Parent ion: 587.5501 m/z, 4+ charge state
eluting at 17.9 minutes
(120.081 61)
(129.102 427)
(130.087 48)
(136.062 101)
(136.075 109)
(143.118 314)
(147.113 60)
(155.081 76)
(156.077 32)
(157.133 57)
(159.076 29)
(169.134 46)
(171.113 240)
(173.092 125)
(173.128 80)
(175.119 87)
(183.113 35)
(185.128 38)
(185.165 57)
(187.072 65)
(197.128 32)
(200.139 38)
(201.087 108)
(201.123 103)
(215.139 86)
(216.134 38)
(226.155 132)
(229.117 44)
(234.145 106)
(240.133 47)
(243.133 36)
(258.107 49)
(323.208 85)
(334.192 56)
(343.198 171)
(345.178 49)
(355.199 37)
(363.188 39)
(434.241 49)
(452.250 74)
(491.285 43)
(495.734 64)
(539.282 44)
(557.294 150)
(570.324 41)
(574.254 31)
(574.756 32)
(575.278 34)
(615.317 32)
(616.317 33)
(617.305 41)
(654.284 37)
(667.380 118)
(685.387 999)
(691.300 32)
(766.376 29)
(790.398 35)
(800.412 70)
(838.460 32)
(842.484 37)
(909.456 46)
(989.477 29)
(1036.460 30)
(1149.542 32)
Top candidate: VAEGEDSHKGPVELVDPPKESK
Estimated confidence: high, 90%
Close rivals: none in contention
PTMs: none | Precursor mass error: +0.4 ppm | Intensity explained: 72% | Bond coverage: 7 of 21 | Protein: Multisynthetase complex auxiliary component p43 (AA0117_g6564, A0A177DL17) | Neutral mass: 2346.171 Da
Explained peaks:
y(1)-H2O	129.102
y(1)-NH3	130.087
a(2)	143.118
y(1)	147.113
internal GP	155.081
internal EG-CO	159.076
internal PV-CO	169.134
b(2)	171.113
y(3)-H2O++	173.092
internal EG	187.072
internal PV	197.128
internal AE	201.087
internal VE-CO	201.123
internal EL-CO	215.139
y(2)-H2O	216.134
internal PK	226.155
internal VE	229.117
y(2)	234.145
internal EL	243.133
internal AEG	258.107
internal PPK	323.208
y(6)-H2O++	334.192
y(6)++	343.198
y(3)-H2O	345.178
internal PKE	355.199
y(3)	363.188
internal PPKE	452.250
y(4)	491.285
internal PPKES	539.282
y(5)-H2O	570.324
y(6)-H2O	667.380
y(6)	685.387
y(7)	800.412

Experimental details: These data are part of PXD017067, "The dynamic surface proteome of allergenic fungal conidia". Conditions of this sample: organism: Alternaria alternata; material: resting conidia. Proteins were cut into peptides with trypsin. Mass spectrometer used: Q Exactive.